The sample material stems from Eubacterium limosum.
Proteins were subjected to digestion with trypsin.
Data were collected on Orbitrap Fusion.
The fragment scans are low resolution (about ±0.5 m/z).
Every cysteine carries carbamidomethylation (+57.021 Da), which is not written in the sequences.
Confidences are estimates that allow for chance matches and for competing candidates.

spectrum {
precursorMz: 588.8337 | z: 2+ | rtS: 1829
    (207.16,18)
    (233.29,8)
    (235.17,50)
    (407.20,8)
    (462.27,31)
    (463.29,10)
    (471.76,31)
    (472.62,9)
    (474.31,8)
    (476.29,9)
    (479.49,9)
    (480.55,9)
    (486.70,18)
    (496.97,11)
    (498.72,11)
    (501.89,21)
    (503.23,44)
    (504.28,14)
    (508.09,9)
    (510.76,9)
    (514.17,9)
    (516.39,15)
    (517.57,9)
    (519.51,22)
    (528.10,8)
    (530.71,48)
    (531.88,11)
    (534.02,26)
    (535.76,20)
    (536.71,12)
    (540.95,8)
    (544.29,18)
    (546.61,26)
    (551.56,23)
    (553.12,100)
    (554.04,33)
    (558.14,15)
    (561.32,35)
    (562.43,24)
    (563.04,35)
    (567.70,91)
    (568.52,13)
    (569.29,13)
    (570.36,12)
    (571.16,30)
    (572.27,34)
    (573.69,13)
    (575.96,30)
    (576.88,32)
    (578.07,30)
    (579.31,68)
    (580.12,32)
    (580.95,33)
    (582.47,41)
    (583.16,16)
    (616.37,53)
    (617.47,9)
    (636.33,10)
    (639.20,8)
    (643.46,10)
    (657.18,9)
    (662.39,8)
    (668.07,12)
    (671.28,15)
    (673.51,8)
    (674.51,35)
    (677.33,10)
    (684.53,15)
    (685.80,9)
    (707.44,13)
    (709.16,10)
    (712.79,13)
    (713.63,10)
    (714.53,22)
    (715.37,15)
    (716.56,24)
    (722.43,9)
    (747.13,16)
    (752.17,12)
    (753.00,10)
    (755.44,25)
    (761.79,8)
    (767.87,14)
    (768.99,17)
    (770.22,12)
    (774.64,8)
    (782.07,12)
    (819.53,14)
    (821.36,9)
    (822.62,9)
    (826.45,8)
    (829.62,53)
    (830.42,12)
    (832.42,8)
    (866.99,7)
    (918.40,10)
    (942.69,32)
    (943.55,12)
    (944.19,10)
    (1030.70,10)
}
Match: AYINVLNEIK [very strong]
Mods: none
Backbone bonds with an ion: 6 of 9
Precursor neutral mass: 1175.653 Da
Stretches of unproven order: A1-Y2, N7-I9
Ion assignments: 207.16 is a2, 235.17 is b2, 462.27 is b4, 463.29 is b4 13C, 471.76 is y8²⁺, 503.23 is y4, 504.28 is y4 13C, 561.32 is b5, 616.37 is y5, 617.47 is y5 13C, 674.51 is b6, 829.62 is y7, 830.42 is y7 13C, 942.69 is y8, 943.55 is y8 13C, 1030.70 is b9